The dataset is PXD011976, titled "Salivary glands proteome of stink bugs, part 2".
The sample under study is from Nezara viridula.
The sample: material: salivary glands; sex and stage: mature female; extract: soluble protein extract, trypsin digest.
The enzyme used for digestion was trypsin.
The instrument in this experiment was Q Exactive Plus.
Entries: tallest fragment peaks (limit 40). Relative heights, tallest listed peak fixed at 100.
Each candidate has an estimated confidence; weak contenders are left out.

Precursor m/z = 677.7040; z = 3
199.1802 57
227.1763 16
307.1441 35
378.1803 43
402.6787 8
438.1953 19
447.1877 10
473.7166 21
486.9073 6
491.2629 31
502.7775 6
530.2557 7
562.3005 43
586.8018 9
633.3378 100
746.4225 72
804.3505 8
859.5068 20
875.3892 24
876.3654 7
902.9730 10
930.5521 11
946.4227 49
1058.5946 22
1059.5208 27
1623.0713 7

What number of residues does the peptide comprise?
It has 21 residues.

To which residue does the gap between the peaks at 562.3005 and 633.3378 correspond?
A difference of 71.0373 is observed; it matches alanine (A), residue mass 71.0371.

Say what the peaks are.
199.1802 -> a2, 227.1763 -> b2, 307.1441 -> y2, 378.1803 -> y3, 447.1877 -> int. PAYD, 491.2629 -> y4, 562.3005 -> y5, 633.3378 -> y6, 746.4225 -> y7, 859.5068 -> y8, 902.9730 -> y19 2+, 930.5521 -> y9, 1058.5946 -> y11

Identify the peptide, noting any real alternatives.
LIPAYDGSGVGAALIAAIAC(+57.02)K
Estimated confidence: very high

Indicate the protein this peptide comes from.
Phosphotransferase (NEZAVI_LOCUS15911, A0A9P0HU66), residues 445 to 465.

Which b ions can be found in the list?
b2.

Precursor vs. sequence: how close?
A theoretical m/z of 677.7030 puts the error at +1.5 ppm.